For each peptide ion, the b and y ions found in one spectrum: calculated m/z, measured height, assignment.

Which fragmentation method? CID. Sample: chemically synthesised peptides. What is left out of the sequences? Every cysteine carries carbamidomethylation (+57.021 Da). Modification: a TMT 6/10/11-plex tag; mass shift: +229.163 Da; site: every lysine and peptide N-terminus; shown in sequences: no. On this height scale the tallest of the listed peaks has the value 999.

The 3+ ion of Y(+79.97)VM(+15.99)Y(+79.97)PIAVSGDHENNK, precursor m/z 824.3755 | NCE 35
302.684 40 y3^2
367.206 40 y4^2
376.276 470 y1
435.735 579 y5^2
473.200 270 b1
490.319 190 y2
493.249 40 y6^2
521.759 380 y7^2
565.275 999 y8^2
572.268 160 b2
604.362 490 y3
614.810 619 y9^2
650.328 539 y10^2
706.870 130 y11^2
719.304 470 b3
733.404 420 y4
755.397 519 y12^2
869.861 80 b12^2
870.463 260 y5
876.911 80 y13^2
950.429 30 y14^2
962.333 380 b4
985.490 130 y6
991.404 100 b14^2
999.963 130 y15^2
1042.511 110 y7
1048.425 230 b15^2
1059.386 40 b5
1129.544 280 y8
1172.470 180 b6
1228.612 80 y9
1243.507 170 b7
1299.649 80 y10
1342.576 150 b8
1412.733 80 y11
1509.786 10 y12
1601.656 50 b11

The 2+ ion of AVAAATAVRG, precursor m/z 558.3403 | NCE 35
232.140 35 y2
287.669 23 y6^2
301.207 685 b1
331.209 35 y3
400.276 523 b2
402.246 93 y4
408.240 23 y9^2
471.313 523 b3
503.294 163 y5
520.824 964 b9^2
542.350 511 b4
574.331 209 y6
613.387 441 b5
645.368 441 y7
714.435 372 b6
716.405 999 y8
785.472 441 b7
815.473 848 y9
884.540 267 b8

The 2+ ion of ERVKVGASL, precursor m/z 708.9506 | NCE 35
359.213 100 b1
486.324 160 b4^2
515.314 160 b2
529.848 370 y8^2
535.858 150 b5^2
564.369 200 b6^2
599.887 719 b7^2
614.382 80 b3
643.403 999 b8^2
803.519 130 y6
902.587 180 y7
971.640 30 b4
1058.688 70 y8
1070.709 20 b5
1127.730 20 b6
1198.767 30 b7